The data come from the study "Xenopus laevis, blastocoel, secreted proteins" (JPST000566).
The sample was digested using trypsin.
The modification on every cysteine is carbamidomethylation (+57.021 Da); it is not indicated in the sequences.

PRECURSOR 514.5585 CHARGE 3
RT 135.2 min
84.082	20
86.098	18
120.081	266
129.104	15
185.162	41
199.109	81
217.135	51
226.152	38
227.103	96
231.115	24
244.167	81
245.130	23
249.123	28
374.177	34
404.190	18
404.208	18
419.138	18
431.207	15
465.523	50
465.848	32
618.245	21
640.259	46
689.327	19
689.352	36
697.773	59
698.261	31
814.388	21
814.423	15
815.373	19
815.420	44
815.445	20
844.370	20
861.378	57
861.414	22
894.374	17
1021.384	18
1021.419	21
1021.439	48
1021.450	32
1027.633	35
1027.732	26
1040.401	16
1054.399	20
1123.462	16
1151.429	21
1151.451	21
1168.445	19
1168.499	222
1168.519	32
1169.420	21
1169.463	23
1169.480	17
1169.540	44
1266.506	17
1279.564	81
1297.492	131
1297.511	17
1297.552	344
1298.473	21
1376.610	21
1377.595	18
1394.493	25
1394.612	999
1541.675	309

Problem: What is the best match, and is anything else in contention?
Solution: FPEFCGDRECPK (prob. 99%)

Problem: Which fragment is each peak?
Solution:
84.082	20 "imm K-17"
86.098	18 "unassigned"
120.081	266 "imm F"
129.104	15 "y(1)-18"
185.162	41 "unassigned"
199.109	81 "internal-PE-28"
217.135	51 "a(2)"
226.152	38 "y(2)-18"
227.103	96 "internal-PE"
231.115	24 "unassigned"
244.167	81 "y(2)"
245.130	23 "b(2)"
249.123	28 "unassigned"
374.177	34 "b(3)"
404.190	18 "y(3)"
404.208	18 "unassigned"
419.138	18 "unassigned"
431.207	15 "y(7)^2+"
465.523	50 "unassigned"
465.848	32 "unassigned"
618.245	21 "unassigned"
640.259	46 "y(10)-18^2+"
689.327	19 "unassigned"
689.352	36 "y(5)"
697.773	59 "y(11)^2+"
698.261	31 "b(11)^2+"
814.388	21 "unassigned"
814.423	15 "unassigned"
815.373	19 "unassigned"
815.420	44 "unassigned"
815.445	20 "unassigned"
844.370	20 "y(7)-17"
861.378	57 "y(7)"
861.414	22 "unassigned"
894.374	17 "unassigned"
1021.384	18 "unassigned"
1021.419	21 "y(8)"
1021.439	48 "unassigned"
1021.450	32 "unassigned"
1027.633	35 "unassigned"
1027.732	26 "unassigned"
1040.401	16 "unassigned"
1054.399	20 "unassigned"
1123.462	16 "unassigned"
1151.429	21 "unassigned"
1151.451	21 "y(9)-17"
1168.445	19 "unassigned"
1168.499	222 "y(9)"
1168.519	32 "unassigned"
1169.420	21 "unassigned"
1169.463	23 "unassigned"
1169.480	17 "unassigned"
1169.540	44 "unassigned"
1266.506	17 "unassigned"
1279.564	81 "y(10)-18"
1297.492	131 "unassigned"
1297.511	17 "y(10)"
1297.552	344 "unassigned"
1298.473	21 "b(10)"
1376.610	21 "y(11)-18"
1377.595	18 "y(11)-17"
1394.493	25 "unassigned"
1394.612	999 "y(11)"
1541.675	309 "unassigned"

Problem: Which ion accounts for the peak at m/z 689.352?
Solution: For m/z 689.352, the assignment is y(5): the last 5 residues (RECPK), charge 1+.

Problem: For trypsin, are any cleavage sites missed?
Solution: 1 altogether: after R8.

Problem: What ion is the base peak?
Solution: It is y(11) at m/z 1394.612: the last 11 residues (PEFCGDRECPK), charge 1+.

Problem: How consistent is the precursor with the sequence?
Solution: The calculated m/z is 514.5552, so the error is +6.3 ppm.